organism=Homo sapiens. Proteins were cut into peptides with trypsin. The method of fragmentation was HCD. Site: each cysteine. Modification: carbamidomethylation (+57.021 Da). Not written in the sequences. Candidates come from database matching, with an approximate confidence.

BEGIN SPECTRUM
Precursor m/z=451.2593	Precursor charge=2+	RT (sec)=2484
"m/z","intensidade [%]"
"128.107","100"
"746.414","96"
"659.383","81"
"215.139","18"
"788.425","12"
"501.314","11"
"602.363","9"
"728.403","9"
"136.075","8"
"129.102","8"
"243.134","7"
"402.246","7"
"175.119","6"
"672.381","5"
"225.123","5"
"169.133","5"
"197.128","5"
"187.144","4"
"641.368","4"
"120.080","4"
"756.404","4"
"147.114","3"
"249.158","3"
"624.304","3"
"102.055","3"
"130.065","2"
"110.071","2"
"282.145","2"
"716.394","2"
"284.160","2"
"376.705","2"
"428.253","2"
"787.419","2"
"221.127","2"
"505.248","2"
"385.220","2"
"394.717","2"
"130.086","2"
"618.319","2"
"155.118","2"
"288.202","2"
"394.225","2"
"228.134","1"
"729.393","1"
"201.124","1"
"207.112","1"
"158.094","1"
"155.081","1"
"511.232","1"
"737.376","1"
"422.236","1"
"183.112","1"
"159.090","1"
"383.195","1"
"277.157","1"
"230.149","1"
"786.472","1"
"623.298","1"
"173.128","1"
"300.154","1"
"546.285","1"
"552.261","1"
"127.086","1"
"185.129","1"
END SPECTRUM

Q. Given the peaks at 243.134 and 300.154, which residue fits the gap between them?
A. Delta = 57.020; match: glycine (G) (residue mass 57.021).

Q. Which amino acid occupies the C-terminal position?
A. Residue: arginine (R).

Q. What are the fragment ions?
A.
175.12 → y1 +R
288.20 → y2 +I
402.25 → y3 +N
501.31 → y4 +V
602.36 → y5 +T
659.38 → y6 +G
746.41 → y7 +S
243.13 → b2 +[Acetyl]-IS
300.15 → b3 +G
158.09 → y1-NH3
385.22 → y3-NH3
641.37 → y6-H2O
728.40 → y7-H2O
729.39 → y7-NH3
225.12 → b2-H2O
282.15 → b3-H2O
383.20 → b4-H2O
128.11 → a1
215.14 → a2
173.13 → int. TV-CO
183.11 → int. TV-H2O
201.12 → int. TV
228.13 → int. NI
428.25 → int. TVNI

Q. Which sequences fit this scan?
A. [Acetyl]-ISGTVNIR
Posterior probability: 99%
Competing matches: n/a

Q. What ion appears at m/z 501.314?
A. m/z 501.314, ion y4, the last 4 residues (VNIR), charge 1+.

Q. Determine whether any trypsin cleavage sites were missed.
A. No.

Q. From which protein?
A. Threonine--tRNA ligase 1, cytoplasmic (TARS1, P26639), residues 682 to 689.

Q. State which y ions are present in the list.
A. y1, y2, y3, y4, y5, y6 and y7.